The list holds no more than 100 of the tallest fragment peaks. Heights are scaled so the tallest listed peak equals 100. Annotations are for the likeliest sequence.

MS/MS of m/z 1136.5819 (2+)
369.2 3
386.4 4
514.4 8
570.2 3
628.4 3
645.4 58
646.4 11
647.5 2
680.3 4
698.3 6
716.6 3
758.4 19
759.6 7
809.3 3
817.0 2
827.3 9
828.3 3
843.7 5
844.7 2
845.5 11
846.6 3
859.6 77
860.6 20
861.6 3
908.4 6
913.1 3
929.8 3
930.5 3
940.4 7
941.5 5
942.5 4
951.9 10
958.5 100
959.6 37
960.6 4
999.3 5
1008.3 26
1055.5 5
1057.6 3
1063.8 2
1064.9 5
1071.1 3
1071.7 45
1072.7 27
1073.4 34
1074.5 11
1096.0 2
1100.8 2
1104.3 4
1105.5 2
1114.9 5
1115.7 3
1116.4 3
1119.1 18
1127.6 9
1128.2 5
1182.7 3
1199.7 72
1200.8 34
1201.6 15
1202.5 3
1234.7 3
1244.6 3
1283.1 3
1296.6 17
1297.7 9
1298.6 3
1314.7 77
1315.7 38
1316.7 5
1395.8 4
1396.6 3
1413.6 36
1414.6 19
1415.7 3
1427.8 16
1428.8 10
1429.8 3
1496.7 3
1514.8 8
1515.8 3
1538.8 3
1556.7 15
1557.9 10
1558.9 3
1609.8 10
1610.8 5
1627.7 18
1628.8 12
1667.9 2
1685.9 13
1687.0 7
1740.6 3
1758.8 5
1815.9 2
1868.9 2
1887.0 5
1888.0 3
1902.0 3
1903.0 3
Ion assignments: 386.4 -> y3 | 514.4 -> y4 | 645.4 -> y5 | 758.4 -> y6 | 859.6 -> y7 | 958.5 -> y8 | 1071.7 -> y9 | 1199.7 -> y10 | 1427.8 -> y12 | 1556.7 -> y13 | 1685.9 -> y14 | 1902.0 -> y16 | 951.9 -> y16++ | 1008.3 -> y17++ | 845.5 -> b8 | 1073.4 -> b10 | 1201.6 -> b11 | 1413.6 -> b13 | 1514.8 -> b14 | 1627.7 -> b15 | 1758.8 -> b16 | 1887.0 -> b17 | 369.2 -> y3-NH3 | 628.4 -> y5-NH3 | 1182.7 -> y10-NH3 | 1538.8 -> y13-H2O | 1667.9 -> y14-H2O | 698.3 -> b7-H2O | 827.3 -> b8-H2O | 940.4 -> b9-H2O | 1055.5 -> b10-H2O | 1296.6 -> b12-H2O | 1395.8 -> b13-H2O | 1609.8 -> b15-H2O | 1868.9 -> b17-H2O | 930.5 -> a9 | 1314.7 -> y11 or b12 | 1127.6 -> precursor-H2O++ | 646.4 -> y5 isotope | 759.6 -> y6 isotope | 846.6 -> b8 isotope | 860.6 -> y7 isotope | 959.6 -> y8 isotope | 1072.7 -> y9 isotope | 1074.5 -> b10 isotope | 1200.8 -> y10 isotope | 1202.5 -> b11 isotope | 1396.6 -> b13-H2O isotope | 1414.6 -> b13 isotope | 1428.8 -> y12 isotope | 1515.8 -> b14 isotope | 1557.9 -> y13 isotope | 1628.8 -> b15 isotope | 1687.0 -> y14 isotope | 1888.0 -> b17 isotope | 1903.0 -> y16 isotope
Match: AGELSEEEIDKIVTIMQNPR [confident, 99%]
Chemical formula: C96H162N26O35S; Calculated monoisotopic mass: 2271.1417 Da; Mass error: +3.3 ppm; Intensity explained: 83%; Bonds covered: 13 of 19; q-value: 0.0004; Stretches of unproven order: A1-E3, S5-E6, I9-D10, N18-R20

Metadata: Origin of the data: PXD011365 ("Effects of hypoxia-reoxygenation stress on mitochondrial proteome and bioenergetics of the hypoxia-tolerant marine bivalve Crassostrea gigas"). Species: Magallana gigas. Conditions of this sample: material: gill mitochondria. Proteins were subjected to digestion with trypsin. Peptides were fragmented with CID. The fragment scans are low resolution (about ±0.5 m/z).